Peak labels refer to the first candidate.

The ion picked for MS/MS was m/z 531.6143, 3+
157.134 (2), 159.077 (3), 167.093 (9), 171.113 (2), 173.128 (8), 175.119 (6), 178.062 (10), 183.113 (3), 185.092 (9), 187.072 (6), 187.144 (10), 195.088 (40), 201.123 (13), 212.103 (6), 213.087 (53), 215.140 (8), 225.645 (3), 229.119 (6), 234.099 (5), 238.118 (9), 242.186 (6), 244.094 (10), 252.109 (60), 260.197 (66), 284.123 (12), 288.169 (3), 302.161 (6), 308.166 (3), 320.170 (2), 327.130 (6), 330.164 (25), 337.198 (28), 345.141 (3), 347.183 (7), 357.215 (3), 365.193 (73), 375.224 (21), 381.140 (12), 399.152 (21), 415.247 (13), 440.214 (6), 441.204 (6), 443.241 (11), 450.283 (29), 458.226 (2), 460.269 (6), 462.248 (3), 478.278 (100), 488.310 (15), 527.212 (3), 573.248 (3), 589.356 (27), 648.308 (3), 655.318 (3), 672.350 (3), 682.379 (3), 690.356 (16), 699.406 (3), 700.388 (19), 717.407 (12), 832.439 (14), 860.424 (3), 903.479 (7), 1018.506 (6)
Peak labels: 260.20 y2 +LK, 375.22 y3 +D, 488.31 y4 +L, 589.36 y5 +T, 832.44 y7 +DQ, 903.48 y8 +A, 1018.51 y9 +D, 195.09 b2 +GH, 252.11 b3 +G, 365.19 b4 +L, 478.28 b5 +I, 288.17 b6++ +P, 690.36 b7 +D, 242.19 y2-H2O, 357.22 y3-H2O, 699.41 y6-H2O, 700.39 y6-NH3, 443.24 y8-H2O++, 234.10 b3-H2O, 347.18 b4-H2O, 460.27 b5-H2O, 672.35 b7-H2O, 167.09 a2, 337.20 a4, 450.28 a5, 159.08 DA-CO internal, 171.11 GL internal, 185.09 PD-CO internal, 187.07 DA internal, 187.14 TL-CO internal, 201.12 LD-CO internal, 213.09 PD internal, 215.14 TL internal, 229.12 LD internal, 244.09 DQ internal, 284.12 PDA internal, 327.13 DQT-H2O internal, 330.16 TLD internal, 345.14 DQT internal, 399.15 PDAD internal, 458.23 DQTL internal, 527.21 PDADQ internal
ID: GHGLIPDADQTLDLK 99%
Mods: none; Formula: C69H113N19O24; Share of listed intensity explained: 86%; Backbone bonds with an ion: 11 of 14; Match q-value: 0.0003

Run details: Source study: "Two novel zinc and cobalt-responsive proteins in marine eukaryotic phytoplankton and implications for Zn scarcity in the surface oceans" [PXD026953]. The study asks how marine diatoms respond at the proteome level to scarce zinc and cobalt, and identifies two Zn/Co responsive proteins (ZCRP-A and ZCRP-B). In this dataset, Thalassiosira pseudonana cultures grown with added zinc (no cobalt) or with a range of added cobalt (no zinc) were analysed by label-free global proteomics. Protein cleavage by trypsin. Mass spectrometer used: Q Exactive.